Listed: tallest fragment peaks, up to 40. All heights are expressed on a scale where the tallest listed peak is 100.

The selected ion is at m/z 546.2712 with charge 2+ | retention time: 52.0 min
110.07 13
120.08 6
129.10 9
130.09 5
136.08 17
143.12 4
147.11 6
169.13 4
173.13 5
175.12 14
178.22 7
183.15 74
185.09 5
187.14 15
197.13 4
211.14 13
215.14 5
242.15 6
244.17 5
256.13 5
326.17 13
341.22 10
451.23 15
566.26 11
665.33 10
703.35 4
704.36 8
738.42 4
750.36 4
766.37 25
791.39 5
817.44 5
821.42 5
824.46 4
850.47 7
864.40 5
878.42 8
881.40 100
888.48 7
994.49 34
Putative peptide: PIDTVDFER (secure)
Mass error: -1.5 ppm | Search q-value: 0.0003 | Organism: Homo sapiens | Observed mass: 1090.528 Da
Annotation: 175.12 y1, 451.23 y3, 566.26 y4, 665.33 y5, 766.37 y6, 881.40 y7, 994.49 y8, 211.14 b2, 326.17 b3, 183.15 a2, 120.08 immonium F

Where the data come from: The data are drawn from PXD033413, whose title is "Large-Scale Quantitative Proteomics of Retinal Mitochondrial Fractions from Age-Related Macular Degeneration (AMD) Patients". Source species: Homo sapiens. Sample conditions: material: retinal pigment epithelium, organelle-enriched fraction; clinical group: no AMD (Minnesota Grading System stage 1). The protease here was trypsin. Data acquired on Orbitrap Fusion Lumos.